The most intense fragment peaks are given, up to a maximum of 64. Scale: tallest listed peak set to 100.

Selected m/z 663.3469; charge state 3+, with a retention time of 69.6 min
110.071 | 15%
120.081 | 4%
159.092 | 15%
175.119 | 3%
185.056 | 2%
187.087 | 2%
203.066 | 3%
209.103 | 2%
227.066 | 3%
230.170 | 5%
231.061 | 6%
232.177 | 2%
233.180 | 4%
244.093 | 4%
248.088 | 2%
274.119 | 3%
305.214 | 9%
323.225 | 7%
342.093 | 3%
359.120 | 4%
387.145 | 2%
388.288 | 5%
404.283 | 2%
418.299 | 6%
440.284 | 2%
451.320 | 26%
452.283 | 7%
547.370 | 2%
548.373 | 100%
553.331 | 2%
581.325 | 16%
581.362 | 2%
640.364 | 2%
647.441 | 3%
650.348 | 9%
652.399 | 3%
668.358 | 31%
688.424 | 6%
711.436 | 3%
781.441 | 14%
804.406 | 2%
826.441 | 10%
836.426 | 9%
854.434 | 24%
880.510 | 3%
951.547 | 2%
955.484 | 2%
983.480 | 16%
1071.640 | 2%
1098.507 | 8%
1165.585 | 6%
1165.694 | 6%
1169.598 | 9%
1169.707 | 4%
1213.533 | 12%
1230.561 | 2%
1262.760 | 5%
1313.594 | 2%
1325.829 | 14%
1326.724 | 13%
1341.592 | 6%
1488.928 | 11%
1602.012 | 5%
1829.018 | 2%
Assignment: [TMTpro]-FESWEDDQVPK[TMTpro]
Chance of being right: 99%
Formula: C78[13C]14H136N16[15N]4O28; Monoisotopic mass: 1987.0184 Da; Error: +0.2 ppm; Share of listed intensity explained: 64%; Cleavages seen: 10 of 10; Protein match: Lipopolysaccharide-responsive and beige-like anchor protein (Lrba, A0A0G2JYR4); Species: Rattus norvegicus; Precursor neutral mass: 1987.019 Da
Annotated peaks:
110.071 | 15% (?)
120.081 | 4% (Imm-F)
159.092 | 15% (Imm-W)
175.119 | 3% (?)
185.056 | 2% (?)
187.087 | 2% (?)
203.066 | 3% (int. DD-CO)
209.103 | 2% (?)
227.066 | 3% (?)
230.170 | 5% (?)
231.061 | 6% (int. DD)
232.177 | 2% (?)
233.180 | 4% (?)
244.093 | 4% (int. DQ)
248.088 | 2% (?)
274.119 | 3% (int. SW)
305.214 | 9% (tag ion)
323.225 | 7% (?)
342.093 | 3% (?)
359.120 | 4% (int. DDQ)
387.145 | 2% (?)
388.288 | 5% (?)
404.283 | 2% (?)
418.299 | 6% (?)
440.284 | 2% (?)
451.320 | 26% (y1)
452.283 | 7% (b1)
547.370 | 2% (?)
548.373 | 100% (y2)
553.331 | 2% (a2)
581.325 | 16% (b2)
581.362 | 2% (?)
640.364 | 2% (a3)
647.441 | 3% (y3)
650.348 | 9% (b3-H2O)
652.399 | 3% (?)
668.358 | 31% (b3)
688.424 | 6% (?)
711.436 | 3% (?)
781.441 | 14% (?)
804.406 | 2% (?)
826.441 | 10% (a4)
836.426 | 9% (b4-H2O)
854.434 | 24% (b4)
880.510 | 3% (?)
951.547 | 2% (?)
955.484 | 2% (a5)
983.480 | 16% (b5)
1071.640 | 2% (?)
1098.507 | 8% (b6)
1165.585 | 6% (?)
1165.694 | 6% (?)
1169.598 | 9% (?)
1169.707 | 4% (?)
1213.533 | 12% (b7)
1230.561 | 2% (?)
1262.760 | 5% (?)
1313.594 | 2% (a8)
1325.829 | 14% (?)
1326.724 | 13% (?)
1341.592 | 6% (b8)
1488.928 | 11% (?)
1602.012 | 5% (?)
1829.018 | 2% (?)

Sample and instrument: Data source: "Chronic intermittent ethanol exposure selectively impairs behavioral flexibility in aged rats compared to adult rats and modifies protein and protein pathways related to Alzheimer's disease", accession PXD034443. Derived from Rattus norvegicus. Conditions of this sample: material: hippocampus; time: aged (70 weeks old at start); tmt mix: ethanol gavage and water gavage rats; fraction: 18. Proteins were subjected to digestion with trypsin. Spectrometer: Q Exactive HF.